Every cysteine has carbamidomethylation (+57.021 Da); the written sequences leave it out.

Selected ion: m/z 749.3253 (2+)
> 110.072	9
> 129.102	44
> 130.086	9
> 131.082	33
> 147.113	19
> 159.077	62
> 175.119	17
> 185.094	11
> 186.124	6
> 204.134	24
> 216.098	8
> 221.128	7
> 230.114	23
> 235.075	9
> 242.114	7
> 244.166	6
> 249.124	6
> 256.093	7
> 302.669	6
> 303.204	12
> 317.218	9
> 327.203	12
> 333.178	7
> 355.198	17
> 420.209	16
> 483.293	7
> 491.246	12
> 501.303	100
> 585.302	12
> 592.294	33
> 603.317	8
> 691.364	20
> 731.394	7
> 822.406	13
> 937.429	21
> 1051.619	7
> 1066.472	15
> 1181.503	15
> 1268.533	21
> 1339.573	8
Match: SAASDEDMVTASGEK
Match confidence: 0.98
Formula: C58H96N16O28S; Calculated mass: 1496.6301 Da; Intensity explained: 55%; Backbone bonds with an ion: 12 of 14; Source protein: MI domain-containing protein (LOC100824453, I1IYZ0); Residues: 367-381; Measured neutral mass: 1496.636 Da; Order not fixed by the main ion series: S1-A2, G13-E14
Matched peaks:
b2	159.077
y1-H2O	129.102
a2	131.082
y6	592.294
b3	230.114
y12	1268.533
y9	937.429
y7	691.364
y1	147.113
y4	420.209
y10	1066.472
y11	1181.503
y8	822.406
y5	491.246
y1-NH3	130.086
y13	1339.573
internal-ASG	216.098
y3	333.178

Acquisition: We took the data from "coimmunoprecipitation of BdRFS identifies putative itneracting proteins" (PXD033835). The sample comes from Brachypodium distachyon. Sample details: material: leaf; health: healthy; extract: co-immunoprecipitation eluate, in-gel trypsin digest. Protease used: trypsin. Note that the data were acquired on Q Exactive HF with HCD fragmentation.